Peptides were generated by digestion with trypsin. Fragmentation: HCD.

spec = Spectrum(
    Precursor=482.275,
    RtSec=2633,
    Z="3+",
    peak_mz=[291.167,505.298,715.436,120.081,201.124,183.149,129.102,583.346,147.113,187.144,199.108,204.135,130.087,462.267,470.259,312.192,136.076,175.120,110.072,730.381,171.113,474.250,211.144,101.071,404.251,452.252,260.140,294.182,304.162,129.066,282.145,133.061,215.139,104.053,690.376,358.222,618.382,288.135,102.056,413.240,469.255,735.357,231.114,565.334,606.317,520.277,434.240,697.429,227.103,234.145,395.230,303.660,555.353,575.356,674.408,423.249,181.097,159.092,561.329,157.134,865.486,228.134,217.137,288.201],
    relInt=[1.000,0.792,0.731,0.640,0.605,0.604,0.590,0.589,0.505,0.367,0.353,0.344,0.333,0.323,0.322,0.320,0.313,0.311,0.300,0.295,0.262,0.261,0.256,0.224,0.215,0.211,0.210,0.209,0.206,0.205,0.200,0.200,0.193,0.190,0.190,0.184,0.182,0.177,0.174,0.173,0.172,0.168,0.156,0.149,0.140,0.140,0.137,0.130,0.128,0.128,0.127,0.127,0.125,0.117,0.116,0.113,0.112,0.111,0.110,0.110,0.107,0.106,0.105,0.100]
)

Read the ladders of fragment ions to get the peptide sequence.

The precursor ion at m/z 482.275 carries charge 3+, so its neutral mass is 1443.803 Da.

Series: y; read from: C-terminus; start: water plus a proton (19.018):
y1 147.113: +128.095 = K
y2 204.135: +57.022 = G
y3 291.167: +87.032 = S
y4 404.251: +113.084 = L/I
y5 505.298: +101.047 = T
y6 618.382: +113.084 = L/I
y7 715.436: +97.054 = P
Taking the last y ion from MH+ leaves 729.37 = unidentified residues

b series, read from the N-terminus, starting from a proton (1.007):
b2 211.144: +210.137 = a gap that fits L/I + P (order open)
b3 312.192: +101.048 = T
b4 413.240: +101.048 = T
b6 583.346: +170.106 = a gap that fits A + V, or G + L/I (order open)
b7 730.381: +147.035 = M(+15.99)

These singly charged ions give only part of the sequence: <210.137>TT<170.106>M(ox)PLTLSGK. Leu and Ile weigh the same, so both are written L.

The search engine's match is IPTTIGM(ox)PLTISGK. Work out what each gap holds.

The gap of 210.137 is IP, calculated 210.137.
The gap of 170.106 is IG, calculated 170.106.
Peptide mass: 1443.801 Da (calculated).

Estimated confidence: 98%
Peak annotations: [(104.053, "Imm-M"), (129.102, "y1-H2O+"), (130.087, "y1-NH3+"), (147.113, "y1+"), (171.113, "int. IG"), (181.097, "int. PT-H2O"), (183.149, "a2+"), (187.144, "int. TI-CO"), (199.108, "int. PT"), (201.124, "int. IS"), (204.135, "y2+"), (211.144, "b2+"), (215.139, "int. TI"), (291.167, "y3+"), (294.182, "b3-H2O+"), (312.192, "b3+"), (358.222, "y7++"), (395.230, "b4-H2O+"), (404.251, "y4+"), (413.240, "b4+"), (470.259, "int. PTTIG"), (505.298, "y5+"), (555.353, "a6+"), (565.334, "b6-H2O+"), (583.346, "b6+"), (618.382, "y6+"), (697.429, "y7-H2O+"), (715.436, "y7+"), (730.381, "b7+")]